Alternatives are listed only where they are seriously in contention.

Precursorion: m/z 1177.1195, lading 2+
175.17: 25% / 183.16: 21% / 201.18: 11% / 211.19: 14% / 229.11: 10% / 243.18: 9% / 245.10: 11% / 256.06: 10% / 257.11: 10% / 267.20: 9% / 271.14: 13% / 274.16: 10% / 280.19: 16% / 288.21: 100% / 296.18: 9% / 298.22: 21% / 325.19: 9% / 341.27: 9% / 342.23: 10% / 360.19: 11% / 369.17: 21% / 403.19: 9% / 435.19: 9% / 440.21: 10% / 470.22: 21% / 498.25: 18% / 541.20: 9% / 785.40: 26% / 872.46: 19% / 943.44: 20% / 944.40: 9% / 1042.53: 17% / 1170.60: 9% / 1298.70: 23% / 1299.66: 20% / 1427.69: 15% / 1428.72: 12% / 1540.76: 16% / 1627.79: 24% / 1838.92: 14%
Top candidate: LGTDEPLSLEGAQVASPALTDLR
Certainty: 0.99
Molecular formula: C101H169N27O37
Monoisotopic mass: 2352.2173 Da
Precursor mass error: +3.0 ppm
Matched intensity: 60%
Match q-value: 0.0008
Organism: Escherichia coli
Observed mass: 2352.224 Da
Labelled peaks: 175.17 = y1 | 271.14 = y2-NH3 | 288.21 = y2 | 369.17 = b4-H2O | 403.19 = y3 | 498.25 = b5-H2O | 785.40 = y7 | 872.46 = y8 | 943.44 = y9 | 944.40 = y9+i | 1042.53 = y10 | 1170.60 = y11 | 1298.70 = y13 | 1299.66 = y13+i | 1427.69 = y14 | 1428.72 = y14+i | 1540.76 = y15 | 1627.79 = y16

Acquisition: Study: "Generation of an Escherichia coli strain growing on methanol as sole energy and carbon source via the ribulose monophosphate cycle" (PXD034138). The origin of the sample is Escherichia coli. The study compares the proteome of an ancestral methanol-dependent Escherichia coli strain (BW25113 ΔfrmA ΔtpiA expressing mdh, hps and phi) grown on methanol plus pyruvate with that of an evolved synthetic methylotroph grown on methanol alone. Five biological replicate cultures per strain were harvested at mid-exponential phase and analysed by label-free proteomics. Sample conditions: material: cells. Proteolysis was carried out with trypsin. Measurements were performed with Orbitrap Fusion Lumos as the instrument. Low-resolution MS/MS; allow 0.5 m/z on fragment masses.